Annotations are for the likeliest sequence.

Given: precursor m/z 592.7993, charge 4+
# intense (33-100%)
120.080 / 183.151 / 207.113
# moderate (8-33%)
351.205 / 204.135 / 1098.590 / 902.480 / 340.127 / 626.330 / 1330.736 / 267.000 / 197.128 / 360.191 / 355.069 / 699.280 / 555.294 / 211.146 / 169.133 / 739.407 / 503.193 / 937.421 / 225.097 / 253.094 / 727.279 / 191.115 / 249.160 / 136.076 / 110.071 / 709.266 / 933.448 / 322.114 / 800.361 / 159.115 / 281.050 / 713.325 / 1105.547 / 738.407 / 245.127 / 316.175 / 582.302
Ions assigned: 204.135 = y2 +GK | 351.205 = y3 +F | 555.294 = y5 +GF | 626.330 = y6 +A | 739.407 = y7 +L | 902.480 = y8 +Y | 1098.590 = y10 +PV | 159.115 = a2 | 322.114 = int(SHD-H2O) | 340.127 = int(SHD) | 360.191 = int(PVY) | 503.193 = int(YSHD) | 713.325 = int(PIYSHD) | 110.071 = immonium H | 120.080 = immonium F | 136.076 = immonium Y
Top candidate: VSFPIYSHDSHPVYLAGFFGK
Assignment confidence: highly likely, 90%
Mass error: -0.3 ppm | Intensity explained: 50% | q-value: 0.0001 | Source protein: Patched domain-containing protein 3 (G1SS48) | Organism: Oryctolagus cuniculus | Measured neutral mass: 2367.168 Da | Residues whose order the peaks leave open: V1-H11, P12-V13, G17-F18, G20-K21

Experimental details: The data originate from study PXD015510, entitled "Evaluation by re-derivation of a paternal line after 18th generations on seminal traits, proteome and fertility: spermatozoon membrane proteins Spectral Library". Sample source (organism): Oryctolagus cuniculus cuniculus. Sample conditions: strain: paternal line R; material: spermatozoa. The enzyme used for digestion was trypsin. Acquired on TripleTOF 5600.